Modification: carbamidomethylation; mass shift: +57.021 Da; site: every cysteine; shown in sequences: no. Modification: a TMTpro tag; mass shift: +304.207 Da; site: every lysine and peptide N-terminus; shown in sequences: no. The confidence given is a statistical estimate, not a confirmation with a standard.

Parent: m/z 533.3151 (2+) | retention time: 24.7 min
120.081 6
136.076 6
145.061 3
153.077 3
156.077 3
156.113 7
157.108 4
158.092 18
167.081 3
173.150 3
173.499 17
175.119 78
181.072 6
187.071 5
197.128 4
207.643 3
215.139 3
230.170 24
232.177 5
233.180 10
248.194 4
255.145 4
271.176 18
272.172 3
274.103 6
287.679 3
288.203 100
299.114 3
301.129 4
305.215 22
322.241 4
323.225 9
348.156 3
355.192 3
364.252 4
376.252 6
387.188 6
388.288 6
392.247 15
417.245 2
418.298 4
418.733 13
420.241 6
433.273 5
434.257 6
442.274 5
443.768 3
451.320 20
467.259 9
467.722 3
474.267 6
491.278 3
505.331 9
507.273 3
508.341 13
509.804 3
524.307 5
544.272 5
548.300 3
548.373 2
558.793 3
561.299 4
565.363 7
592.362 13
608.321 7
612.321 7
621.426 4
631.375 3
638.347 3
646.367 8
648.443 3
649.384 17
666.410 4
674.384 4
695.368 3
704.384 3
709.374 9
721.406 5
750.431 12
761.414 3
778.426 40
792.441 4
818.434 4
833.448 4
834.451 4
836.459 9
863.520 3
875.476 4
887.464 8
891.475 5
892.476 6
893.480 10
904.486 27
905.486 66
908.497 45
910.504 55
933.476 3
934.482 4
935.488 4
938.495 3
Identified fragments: {"157.108": "y(1)-18", "158.092": "y(1)-17", "175.119": "y(1)", "271.176": "y(2)-17", "274.103": "int SGE", "288.203": "y(2)", "305.215": "intact tag", "364.252": "a(1)", "387.188": "int LSGE", "392.247": "b(1)", "417.245": "y(3)", "474.267": "y(4)", "505.331": "b(2)", "524.307": "precursor-18(2+)", "544.272": "y(5)-17", "561.299": "y(5)", "592.362": "b(3)", "631.375": "b(4)-18", "649.384": "b(4)", "674.384": "y(6)", "750.431": "a(5)", "778.426": "b(5)"}
Assignment: SLSGELR
Reliability: 0.45
Next best: SLSGEIR, 0.45; SISGEIR, 0.10
The sequence fits with Ile and with Leu.
Neutral mass: 1064.616 Da

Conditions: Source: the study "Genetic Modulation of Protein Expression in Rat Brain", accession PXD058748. The specimen is from Rattus norvegicus. Conditions of this sample: material: whole brain. Digestion was done with trypsin. Spectra were acquired by HCD fragmentation; the instrument was Orbitrap Fusion.